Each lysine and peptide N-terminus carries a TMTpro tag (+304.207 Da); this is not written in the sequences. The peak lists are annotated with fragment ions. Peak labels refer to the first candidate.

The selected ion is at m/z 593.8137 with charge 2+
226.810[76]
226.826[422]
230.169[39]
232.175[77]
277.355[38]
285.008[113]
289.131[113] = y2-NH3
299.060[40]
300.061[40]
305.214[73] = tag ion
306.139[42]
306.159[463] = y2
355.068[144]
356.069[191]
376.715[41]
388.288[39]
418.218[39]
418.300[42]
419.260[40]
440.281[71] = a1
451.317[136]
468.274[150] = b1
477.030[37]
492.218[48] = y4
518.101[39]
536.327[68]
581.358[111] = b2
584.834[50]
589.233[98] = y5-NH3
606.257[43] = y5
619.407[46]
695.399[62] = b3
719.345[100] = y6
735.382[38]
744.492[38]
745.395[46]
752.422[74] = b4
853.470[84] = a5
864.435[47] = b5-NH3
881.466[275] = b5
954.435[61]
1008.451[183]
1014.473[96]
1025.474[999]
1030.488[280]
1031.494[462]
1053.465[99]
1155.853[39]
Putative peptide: YLNGEMR - 99%
PTMs: only the fixed ones | Elemental formula: C45[13C]7H84N12[15N]2O15S | Precursor mass error: -0.7 ppm | Explained intensity: 30% | Precursor neutral mass: 1185.613 Da

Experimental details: The origin of the sample is Bdellovibrio bacteriovorus HD100. Sample details: strain: HD100 and K-12 MG1655; material: cell pellet; genotype: wild type; medium: Ca/HEPES buffer. Proteins were proteolysed with trypsin. Note that the instrument was Orbitrap Fusion Lumos.